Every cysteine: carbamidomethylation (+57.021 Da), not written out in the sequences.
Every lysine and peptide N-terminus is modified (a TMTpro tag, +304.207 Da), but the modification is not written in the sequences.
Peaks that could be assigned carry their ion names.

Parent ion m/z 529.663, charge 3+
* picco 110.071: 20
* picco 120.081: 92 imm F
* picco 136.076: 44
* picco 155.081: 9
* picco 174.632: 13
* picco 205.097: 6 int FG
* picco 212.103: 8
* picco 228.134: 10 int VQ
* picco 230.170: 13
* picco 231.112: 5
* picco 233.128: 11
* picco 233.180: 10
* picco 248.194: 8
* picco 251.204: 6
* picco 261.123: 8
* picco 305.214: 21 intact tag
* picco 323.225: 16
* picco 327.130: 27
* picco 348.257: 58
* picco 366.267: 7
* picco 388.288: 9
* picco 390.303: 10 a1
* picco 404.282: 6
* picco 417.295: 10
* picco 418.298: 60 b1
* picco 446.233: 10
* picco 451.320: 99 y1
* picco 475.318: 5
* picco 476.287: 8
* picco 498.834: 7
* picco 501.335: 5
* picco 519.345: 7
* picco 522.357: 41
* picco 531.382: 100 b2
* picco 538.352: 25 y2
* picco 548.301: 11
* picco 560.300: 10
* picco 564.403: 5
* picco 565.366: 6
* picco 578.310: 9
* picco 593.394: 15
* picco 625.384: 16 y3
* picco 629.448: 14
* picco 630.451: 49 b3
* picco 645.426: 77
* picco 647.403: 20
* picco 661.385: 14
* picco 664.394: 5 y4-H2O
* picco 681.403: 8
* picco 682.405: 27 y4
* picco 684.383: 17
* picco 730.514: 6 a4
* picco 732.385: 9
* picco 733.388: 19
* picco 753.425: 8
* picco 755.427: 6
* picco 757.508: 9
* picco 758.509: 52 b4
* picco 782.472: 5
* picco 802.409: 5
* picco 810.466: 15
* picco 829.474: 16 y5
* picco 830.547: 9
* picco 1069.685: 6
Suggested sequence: LIVQFGSSK - very strong
PTMs: only the fixed ones
Formula: C61[13C]14H125N13[15N]4O19
Calculated mass: 1585.9689 Da
Intensity explained: 47%
Cleavages seen: 8 of 8
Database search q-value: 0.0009
Observed mass: 1585.967 Da

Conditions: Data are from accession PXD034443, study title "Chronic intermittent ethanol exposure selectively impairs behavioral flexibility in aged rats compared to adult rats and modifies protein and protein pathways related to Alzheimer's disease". Sample: Rattus norvegicus. Sample details: material: hippocampus; time: aged (70 weeks old at start); tmt mix: ethanol gavage and water gavage rats; fraction: 23. Proteolysis was carried out with trypsin. Analysis was carried out on Q Exactive HF.